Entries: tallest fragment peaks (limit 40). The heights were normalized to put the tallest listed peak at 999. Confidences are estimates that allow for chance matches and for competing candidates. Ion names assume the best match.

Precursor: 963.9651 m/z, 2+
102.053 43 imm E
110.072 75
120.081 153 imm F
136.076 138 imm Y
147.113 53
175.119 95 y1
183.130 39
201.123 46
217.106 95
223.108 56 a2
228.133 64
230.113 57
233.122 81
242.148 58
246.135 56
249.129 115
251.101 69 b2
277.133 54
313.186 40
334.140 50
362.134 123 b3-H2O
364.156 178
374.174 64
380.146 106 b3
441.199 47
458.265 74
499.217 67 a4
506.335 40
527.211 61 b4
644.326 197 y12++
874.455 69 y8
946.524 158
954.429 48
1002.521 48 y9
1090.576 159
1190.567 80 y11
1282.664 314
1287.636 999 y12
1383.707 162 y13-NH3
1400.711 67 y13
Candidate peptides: {"YSEFLPGMQSAEELVAR": "99%"}
Modified residues: none | Chemical formula: C85H131N21O28S | Monoisotopic mass: 1925.9193 Da | Error: -1.9 ppm | Explained intensity: 56% | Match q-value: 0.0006 | Organism: Gallus gallus

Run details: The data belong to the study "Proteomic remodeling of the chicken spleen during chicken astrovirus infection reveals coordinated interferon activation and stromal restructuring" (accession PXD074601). Species: Gallus gallus. Experimental condition: strain: specific-pathogen-free White Leghorn; material: spleen; time: 4 days post-infection. Digestion: trypsin. Data acquired on Q Exactive.